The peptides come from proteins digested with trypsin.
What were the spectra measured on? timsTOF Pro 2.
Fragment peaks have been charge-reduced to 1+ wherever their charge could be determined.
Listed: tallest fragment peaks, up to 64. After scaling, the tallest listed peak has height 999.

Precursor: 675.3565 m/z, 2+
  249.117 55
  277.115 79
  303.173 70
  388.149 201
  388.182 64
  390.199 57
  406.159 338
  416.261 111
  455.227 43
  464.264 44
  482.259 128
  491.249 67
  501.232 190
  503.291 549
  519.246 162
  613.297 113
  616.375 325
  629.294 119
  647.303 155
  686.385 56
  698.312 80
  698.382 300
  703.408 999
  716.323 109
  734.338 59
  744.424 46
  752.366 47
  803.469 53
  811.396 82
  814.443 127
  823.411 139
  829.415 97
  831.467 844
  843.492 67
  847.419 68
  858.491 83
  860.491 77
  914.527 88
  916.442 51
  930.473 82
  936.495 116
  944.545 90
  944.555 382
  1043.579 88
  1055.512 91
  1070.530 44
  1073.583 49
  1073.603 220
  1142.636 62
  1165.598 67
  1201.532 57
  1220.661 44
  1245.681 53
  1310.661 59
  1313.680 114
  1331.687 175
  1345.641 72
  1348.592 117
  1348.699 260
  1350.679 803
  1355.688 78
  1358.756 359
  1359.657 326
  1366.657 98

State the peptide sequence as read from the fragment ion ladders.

The precursor is at m/z 675.3565, its charge is 2+, and its neutral mass is 1348.698 Da.

With water plus a proton (19.018) as the starting point, the y ladder from the C-terminus reads:
y2 303.173: +284.155 = a gap that may be Q + R (this step gives no order)
y3 416.261: +113.088 = L/I
y4 503.291: +87.030 = S
y5 616.375: +113.084 = L/I
y6 703.408: +87.033 = S
y7 831.467: +128.059 = Q
y8 944.555: +113.088 = L/I
y9 1073.603: +129.048 = E
y10 1220.661: +147.058 = F
Intact peptide (MH+) less the final y ion: 129.04 = E

b series, read from the N-terminus, beginning at a proton (1.007):
b2 277.115: +276.108 = a gap that may be E + F (this step gives no order)
b3 406.159: +129.044 = E
b4 519.246: +113.087 = L/I
b5 647.303: +128.057 = Q
b6 734.338: +87.035 = S
b7 847.419: +113.081 = L/I

From these steps alone: EFELQSLSL<284.155>. Any L could be I.

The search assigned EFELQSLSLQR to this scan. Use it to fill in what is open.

- QR: calculated 284.160, observed 284.155
Whole peptide: calculated 1348.699 Da, measured 1348.698.

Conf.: 0.99
Assigned peaks:
m/z 303.17: y2
m/z 416.26: y3
m/z 503.29: y4
m/z 616.38: y5
m/z 703.41: y6
m/z 831.47: y7
m/z 944.56: y8
m/z 1073.60: y9
m/z 1220.66: y10
m/z 277.12: b2
m/z 406.16: b3
m/z 519.25: b4
m/z 647.30: b5
m/z 734.34: b6
m/z 847.42: b7
m/z 686.39: y6-NH3
m/z 814.44: y7-NH3
m/z 464.26: y8-NH3 2+
m/z 388.15: b3-H2O
m/z 501.23: b4-H2O
m/z 629.29: b5-H2O
m/z 716.32: b6-H2O
m/z 829.42: b7-H2O
m/z 916.44: b8-H2O
m/z 491.25: a4
m/z 390.20: internal FEL